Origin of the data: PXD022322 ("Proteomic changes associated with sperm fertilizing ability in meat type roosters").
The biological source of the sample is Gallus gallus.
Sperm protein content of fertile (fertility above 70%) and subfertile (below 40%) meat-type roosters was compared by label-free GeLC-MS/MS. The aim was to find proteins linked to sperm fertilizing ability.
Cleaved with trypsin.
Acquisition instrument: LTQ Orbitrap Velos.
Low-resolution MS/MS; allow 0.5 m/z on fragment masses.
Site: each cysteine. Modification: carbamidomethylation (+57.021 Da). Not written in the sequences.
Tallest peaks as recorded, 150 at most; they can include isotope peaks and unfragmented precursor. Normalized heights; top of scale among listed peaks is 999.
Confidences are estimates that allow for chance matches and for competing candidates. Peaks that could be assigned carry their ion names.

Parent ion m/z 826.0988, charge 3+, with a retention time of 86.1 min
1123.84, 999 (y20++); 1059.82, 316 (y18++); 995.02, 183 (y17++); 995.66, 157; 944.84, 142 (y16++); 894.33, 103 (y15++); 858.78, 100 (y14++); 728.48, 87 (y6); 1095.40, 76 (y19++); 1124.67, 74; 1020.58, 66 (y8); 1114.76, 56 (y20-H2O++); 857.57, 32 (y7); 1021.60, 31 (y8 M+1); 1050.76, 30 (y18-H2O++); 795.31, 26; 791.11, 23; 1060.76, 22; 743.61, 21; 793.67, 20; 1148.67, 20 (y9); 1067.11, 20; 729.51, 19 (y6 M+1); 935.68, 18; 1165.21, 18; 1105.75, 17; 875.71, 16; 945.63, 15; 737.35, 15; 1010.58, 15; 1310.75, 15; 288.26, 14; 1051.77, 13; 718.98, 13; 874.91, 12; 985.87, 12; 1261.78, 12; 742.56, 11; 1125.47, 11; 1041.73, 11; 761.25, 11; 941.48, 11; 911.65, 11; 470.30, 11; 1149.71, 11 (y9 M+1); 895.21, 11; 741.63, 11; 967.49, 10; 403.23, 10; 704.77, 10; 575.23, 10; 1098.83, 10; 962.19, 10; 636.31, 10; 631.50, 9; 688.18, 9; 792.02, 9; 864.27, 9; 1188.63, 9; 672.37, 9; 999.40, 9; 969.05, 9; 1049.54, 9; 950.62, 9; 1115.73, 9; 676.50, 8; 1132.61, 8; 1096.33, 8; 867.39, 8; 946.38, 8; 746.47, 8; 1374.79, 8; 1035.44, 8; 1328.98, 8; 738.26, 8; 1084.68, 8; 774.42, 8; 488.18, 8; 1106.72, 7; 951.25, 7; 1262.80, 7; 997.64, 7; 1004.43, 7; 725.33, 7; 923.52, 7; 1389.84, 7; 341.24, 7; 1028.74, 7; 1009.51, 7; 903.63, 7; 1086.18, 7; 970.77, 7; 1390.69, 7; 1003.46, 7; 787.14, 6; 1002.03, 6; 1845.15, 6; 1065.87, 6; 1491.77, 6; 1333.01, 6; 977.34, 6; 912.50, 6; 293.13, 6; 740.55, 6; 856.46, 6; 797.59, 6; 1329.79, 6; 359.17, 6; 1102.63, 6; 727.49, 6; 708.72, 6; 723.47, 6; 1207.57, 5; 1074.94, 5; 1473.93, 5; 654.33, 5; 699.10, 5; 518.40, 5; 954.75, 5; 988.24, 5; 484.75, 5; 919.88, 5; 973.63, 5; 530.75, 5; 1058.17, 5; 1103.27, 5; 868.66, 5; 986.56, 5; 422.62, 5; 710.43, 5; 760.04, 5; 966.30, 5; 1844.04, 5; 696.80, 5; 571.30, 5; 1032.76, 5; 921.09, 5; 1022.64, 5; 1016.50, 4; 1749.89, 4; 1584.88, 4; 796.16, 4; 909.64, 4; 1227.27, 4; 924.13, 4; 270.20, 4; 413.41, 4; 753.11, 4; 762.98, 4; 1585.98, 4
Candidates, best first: {"TEGAETTALEVILKYEPIDEVR": "near certain"}
Modifications: none | Molecular formula: C109H178N26O39 | Theoretical neutral mass: 2475.2745 Da | Cleavages seen: 11 of 21 | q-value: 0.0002 | Organism: Gallus gallus | Stretches of unproven order: T1-E2, L9-L13, P17-R22